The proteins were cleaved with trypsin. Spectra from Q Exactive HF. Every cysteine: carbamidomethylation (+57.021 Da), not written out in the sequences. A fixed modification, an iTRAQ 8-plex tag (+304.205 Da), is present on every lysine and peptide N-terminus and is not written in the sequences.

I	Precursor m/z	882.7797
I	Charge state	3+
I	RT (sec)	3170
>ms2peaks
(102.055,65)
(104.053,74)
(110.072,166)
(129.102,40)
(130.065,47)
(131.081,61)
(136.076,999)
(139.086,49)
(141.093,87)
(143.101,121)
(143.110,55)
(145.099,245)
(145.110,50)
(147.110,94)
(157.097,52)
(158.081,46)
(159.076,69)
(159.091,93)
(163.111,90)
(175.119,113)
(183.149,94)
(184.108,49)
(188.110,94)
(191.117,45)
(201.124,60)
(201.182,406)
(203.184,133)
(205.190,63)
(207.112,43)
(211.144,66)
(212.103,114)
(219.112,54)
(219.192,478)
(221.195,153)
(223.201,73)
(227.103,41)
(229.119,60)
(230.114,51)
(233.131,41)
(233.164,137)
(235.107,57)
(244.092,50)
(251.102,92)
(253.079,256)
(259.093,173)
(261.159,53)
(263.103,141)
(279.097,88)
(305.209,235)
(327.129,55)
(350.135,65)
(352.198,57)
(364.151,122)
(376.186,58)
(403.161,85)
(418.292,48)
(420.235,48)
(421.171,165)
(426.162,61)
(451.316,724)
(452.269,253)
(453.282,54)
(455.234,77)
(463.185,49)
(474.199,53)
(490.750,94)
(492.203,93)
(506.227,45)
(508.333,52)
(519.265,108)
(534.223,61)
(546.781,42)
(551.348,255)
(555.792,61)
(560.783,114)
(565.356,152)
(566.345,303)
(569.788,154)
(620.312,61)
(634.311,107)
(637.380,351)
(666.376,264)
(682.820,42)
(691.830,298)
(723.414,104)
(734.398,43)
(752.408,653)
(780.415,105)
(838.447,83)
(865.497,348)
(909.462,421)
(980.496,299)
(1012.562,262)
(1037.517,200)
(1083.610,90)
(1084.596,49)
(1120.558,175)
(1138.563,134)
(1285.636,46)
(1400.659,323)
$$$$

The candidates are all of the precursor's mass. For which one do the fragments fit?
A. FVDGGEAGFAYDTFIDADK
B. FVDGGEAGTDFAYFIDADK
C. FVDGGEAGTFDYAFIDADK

C, which is FVDGGEAGTFDYAFIDADK. Per candidate, the matched b and y ions number 12 for A, 14 for B and 16 for C.

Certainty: 99%
Peak identities: imm. E at 102.055, internal-GT-28 at 131.081, imm. Y at 136.076, internal-GT at 159.076, internal-AF-28 at 191.117, internal-ID-28 at 201.124, internal-YA-28 at 207.112, internal-AGT-18 at 212.103, internal-AF at 219.112, internal-ID at 229.119, internal-AGT at 230.114, internal-FI-28 at 233.164, internal-YA at 235.107, internal-GGE at 244.092, internal-DY-28 at 251.102, internal-FI at 261.159, internal-FD at 263.103, internal-DY at 279.097, internal-DYA at 350.135, internal-TFD at 364.151, internal-FID at 376.186, internal-GTFD at 421.171, internal-FDY at 426.162, y1 at 451.316, b2 at 551.348, y2 at 566.345, y3 at 637.380, b3 at 666.376, y4-18 at 734.398, y4 at 752.408, b5 at 780.415, y5 at 865.497, b6 at 909.462, b7 at 980.496, y6 at 1012.562, b8 at 1037.517, y7 at 1083.610, b9-18 at 1120.558, b9 at 1138.563, b10 at 1285.636, b11 at 1400.659